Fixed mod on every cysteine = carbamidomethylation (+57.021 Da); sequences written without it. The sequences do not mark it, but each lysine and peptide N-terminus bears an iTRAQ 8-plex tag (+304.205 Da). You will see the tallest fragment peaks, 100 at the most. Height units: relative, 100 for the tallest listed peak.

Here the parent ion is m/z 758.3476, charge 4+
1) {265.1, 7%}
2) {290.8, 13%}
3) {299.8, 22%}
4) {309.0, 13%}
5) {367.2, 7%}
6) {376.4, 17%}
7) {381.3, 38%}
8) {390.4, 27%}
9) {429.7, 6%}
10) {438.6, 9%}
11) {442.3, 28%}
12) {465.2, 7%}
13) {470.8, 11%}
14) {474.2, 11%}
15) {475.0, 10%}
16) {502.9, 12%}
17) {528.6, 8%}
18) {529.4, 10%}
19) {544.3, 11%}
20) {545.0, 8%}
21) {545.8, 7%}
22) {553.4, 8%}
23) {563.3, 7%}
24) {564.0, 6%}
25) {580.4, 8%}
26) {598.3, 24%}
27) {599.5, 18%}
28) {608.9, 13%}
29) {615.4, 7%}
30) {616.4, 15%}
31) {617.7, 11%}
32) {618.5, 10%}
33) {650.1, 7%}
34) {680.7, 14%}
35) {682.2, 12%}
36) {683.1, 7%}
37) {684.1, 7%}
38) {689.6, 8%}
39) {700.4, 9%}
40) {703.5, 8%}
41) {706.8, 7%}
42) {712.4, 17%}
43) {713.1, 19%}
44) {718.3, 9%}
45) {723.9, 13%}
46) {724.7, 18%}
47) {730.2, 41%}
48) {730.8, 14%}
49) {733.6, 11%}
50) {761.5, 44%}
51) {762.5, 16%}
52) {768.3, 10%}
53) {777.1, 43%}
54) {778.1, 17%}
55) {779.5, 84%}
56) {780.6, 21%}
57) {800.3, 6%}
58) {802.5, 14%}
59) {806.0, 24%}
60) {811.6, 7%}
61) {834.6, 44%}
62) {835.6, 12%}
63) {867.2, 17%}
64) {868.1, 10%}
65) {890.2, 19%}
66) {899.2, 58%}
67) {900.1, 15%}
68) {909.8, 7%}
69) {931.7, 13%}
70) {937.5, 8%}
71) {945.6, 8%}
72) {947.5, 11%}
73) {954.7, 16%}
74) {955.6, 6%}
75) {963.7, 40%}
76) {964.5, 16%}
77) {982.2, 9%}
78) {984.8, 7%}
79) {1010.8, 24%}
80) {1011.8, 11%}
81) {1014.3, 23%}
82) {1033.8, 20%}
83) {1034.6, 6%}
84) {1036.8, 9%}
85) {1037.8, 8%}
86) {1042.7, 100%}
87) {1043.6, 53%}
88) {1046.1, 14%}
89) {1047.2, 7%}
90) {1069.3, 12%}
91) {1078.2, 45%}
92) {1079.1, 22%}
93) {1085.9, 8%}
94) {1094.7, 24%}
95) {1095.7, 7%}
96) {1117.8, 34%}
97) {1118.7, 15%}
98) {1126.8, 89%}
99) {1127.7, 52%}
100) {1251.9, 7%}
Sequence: HSSYPAGTEEDEGM(ox)EEELSPFRGR (99%)
Theoretical neutral mass: 3029.3616 Da
Mass error: -0.1 ppm
Share of listed intensity explained: 43%
Neutral mass: 3029.361 Da
Fragment ions: 1042.7 (y18^2+); 1126.8 (y20^2+); 779.5 (b4); 899.2 (y15^2+); 1078.2 (y19^2+); 834.6 (y14^2+); 761.5 (b4-H2O); 777.1 (y13^2+); 963.7 (y16^2+); 442.3 (b1); 390.4 (b4^2+); 598.3 (b3-H2O); 1014.3 (y17^2+); 780.6 (b4 isotope); 712.4 (y12^2+); 762.5 (b4-H2O isotope); 616.4 (b3); 309.0 (b3^2+); 502.9 (b7^2+); 947.5 (b6); 529.4 (b2); 553.4 (b8^2+); 615.4 (y5-NH3); 265.1 (b2^2+)

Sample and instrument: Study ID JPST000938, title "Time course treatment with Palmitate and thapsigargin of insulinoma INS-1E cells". Sampled organism(s): Rattus rattus. Conditions of this sample: material: INS-1E insulinoma cells; strain: INS-1E. Proteolysis: trypsin. Mass spectrometer: LTQ Orbitrap Velos. Fragmentation method: CID. MS2 resolution: low (0.5 m/z tolerance).